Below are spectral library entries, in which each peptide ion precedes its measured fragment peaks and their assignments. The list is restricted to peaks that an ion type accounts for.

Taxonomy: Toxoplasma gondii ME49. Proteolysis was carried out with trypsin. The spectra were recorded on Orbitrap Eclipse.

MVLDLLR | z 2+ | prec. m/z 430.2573
    86.10 150 imm L/I
    104.05 281 imm M
    175.12 182 y1
    199.18 17 int LL-CO
    201.12 38 int LD-CO
    203.12 826 a2
    227.18 18 int LL
    229.12 46 int LD
    231.12 131 b2
    271.18 68 y2-NH3
    288.20 35 y2
    328.19 21 int VLD
    342.20 68 int LDL
    384.26 32 y3-NH3
    401.29 394 y3
    499.29 24 y4-NH3
    516.31 268 y4
    612.37 28 y5-NH3
    629.40 1000 y5
    728.47 296 y6
Assignment confidence: almost certain

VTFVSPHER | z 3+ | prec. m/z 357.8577
    84.04 64 imm E-H2O
    102.05 43 imm E
    110.07 63 imm H
    112.09 49 imm R-NH3
    120.08 1000 imm F
    158.09 78 y1-NH3
    173.13 304 a2
    175.12 374 y1
    183.11 40 b2-H2O
    185.09 40 int SP
    201.12 271 b2
    219.15 250 int FV-CO
    221.13 518 int TF-CO
    231.11 34 int TF-H2O
    235.12 70 int PH
    247.14 56 int FV
    249.12 136 int TF
    267.11 50 int HE
    269.64 167 y4^2
    304.16 87 y2
    313.16 87 y5^2
    424.19 96 y3-NH3
    441.22 169 y3
    521.25 80 y4-NH3
    538.27 305 y4
    625.31 607 y5
    724.37 409 y6
    871.45 36 y7
Assignment confidence: almost certain

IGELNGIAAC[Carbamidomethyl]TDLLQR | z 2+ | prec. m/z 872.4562
    102.05 28 imm E
    171.11 78 b2
    175.12 61 y1
    187.07 27 int GE
    200.14 33 int LN-CO
    228.13 50 int LN
    243.13 28 int EL
    272.16 36 a3
    285.16 66 int LNG
    286.15 24 y2-NH3
    300.16 233 b3
    303.18 33 y2
    413.23 31 b4
    416.26 44 y3
    529.35 153 y4
    567.28 113 b6-NH3
    644.36 29 y5
    745.42 75 y6
    905.45 219 y7
    976.49 356 y8
    1029.50 31 y9-H2O
    1047.52 1000 y9
    1160.60 139 y10
    1217.63 339 y11
    1314.64 45 y12-NH3
    1331.67 334 y12
    1444.76 46 y13
Assignment confidence: almost certain

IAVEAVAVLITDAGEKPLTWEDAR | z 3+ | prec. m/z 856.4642
    157.13 374 a2
    171.11 252 int AV
    175.12 165 y1
    185.13 853 b2
    201.09 113 int EA
    201.12 134 int VE-CO
    229.12 155 int VE
    246.16 500 y2
    284.20 447 b3
    300.16 603 int AVE
    371.19 292 int AVEA
    413.24 125 b4
    484.28 306 b5
    583.35 279 b6
    777.36 197 y6
    794.89 256 y14^2
    851.43 413 y15^2
    907.98 423 y16^2
    957.51 436 y17^2
    987.49 968 y8
    993.02 744 y18^2
    993.52 1000 y18^2 13C
    1042.55 338 y19^2
    1043.06 486 y19^2 13C
    1078.08 328 y20^2
    1115.58 357 y9
    1142.60 381 y21^2
    1192.12 211 y22^2
    1301.65 409 y11
    1372.69 291 y12
    1373.69 325 y12 13C
    1487.70 276 y13
    1488.71 281 y13 13C
    1588.76 595 y14
    1701.83 183 y15
    1702.84 227 y15 13C
Assignment confidence: almost certain

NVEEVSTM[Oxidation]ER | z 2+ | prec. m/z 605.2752
    102.05 48 imm E
    169.10 139 int VS-H2O
    175.12 124 y1
    186.12 972 a2
    187.11 47 int VS
    197.09 22 b2-NH3
    201.12 41 int VE-CO
    214.12 354 b2
    229.12 44 int VE
    231.10 33 int EE-CO
    241.08 27 int EE-H2O
    259.09 109 int EE
    304.16 46 y2
    343.16 167 b3
    358.16 29 int VEE
    472.21 124 b4
    552.25 114 y4
    575.28 198 y5-CH4SO
    639.28 515 y5
    674.35 184 y6-CH4SO
    738.35 382 y6
    803.39 207 y7-CH4SO
    849.38 56 y7-H2O
    867.39 423 y7
    932.44 626 y8-CH4SO
    978.42 106 y8-H2O
    996.43 1000 y8
Assignment confidence: almost certain